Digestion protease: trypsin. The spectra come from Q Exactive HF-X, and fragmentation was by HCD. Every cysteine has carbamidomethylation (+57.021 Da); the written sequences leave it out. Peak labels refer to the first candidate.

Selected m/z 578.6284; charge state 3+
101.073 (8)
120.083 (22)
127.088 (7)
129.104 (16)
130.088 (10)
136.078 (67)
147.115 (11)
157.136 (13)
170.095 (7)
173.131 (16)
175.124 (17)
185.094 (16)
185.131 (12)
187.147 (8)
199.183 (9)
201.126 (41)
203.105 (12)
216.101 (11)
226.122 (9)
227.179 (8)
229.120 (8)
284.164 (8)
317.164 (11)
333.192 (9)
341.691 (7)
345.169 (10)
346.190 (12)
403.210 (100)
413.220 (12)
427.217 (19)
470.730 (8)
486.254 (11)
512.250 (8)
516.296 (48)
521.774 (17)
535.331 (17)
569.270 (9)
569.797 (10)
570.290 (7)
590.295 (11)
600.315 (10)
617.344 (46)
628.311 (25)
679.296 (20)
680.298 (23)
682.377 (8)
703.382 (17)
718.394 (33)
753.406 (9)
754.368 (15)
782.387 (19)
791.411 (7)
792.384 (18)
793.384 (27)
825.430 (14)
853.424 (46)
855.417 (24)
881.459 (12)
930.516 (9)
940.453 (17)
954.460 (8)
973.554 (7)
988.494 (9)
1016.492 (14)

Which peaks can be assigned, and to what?
175.124 is y1+ +R | 346.190 is y3+ +GN | 403.210 is y4+ +G | 516.296 is y5+ +L | 617.344 is y6+ +T | 718.394 is y7+ +T | 881.459 is y8+ +Y | 628.311 is b5+ | 782.387 is b7+ +PG | 853.424 is b8+ +A | 427.217 is b8++ | 1016.492 is b9+ +Y | 600.315 is y6-NH3+ | 825.430 is a8+ | 988.494 is a9+ | 185.094 is int TT-H2O | 203.105 is int TT | 226.122 is int PGA | 136.078 is immonium Y

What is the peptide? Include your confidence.
GMRPWPGAYTTLGGNR
P(correct): 0.99

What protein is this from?
Methionyl-tRNA formyltransferase (fmt, A0AAW8R7H3, Carnobacterium divergens), residues 227 to 242.

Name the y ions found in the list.
y1, y3, y4, y5, y6, y7 and y8.

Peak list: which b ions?
b5, b7, b8 and b9.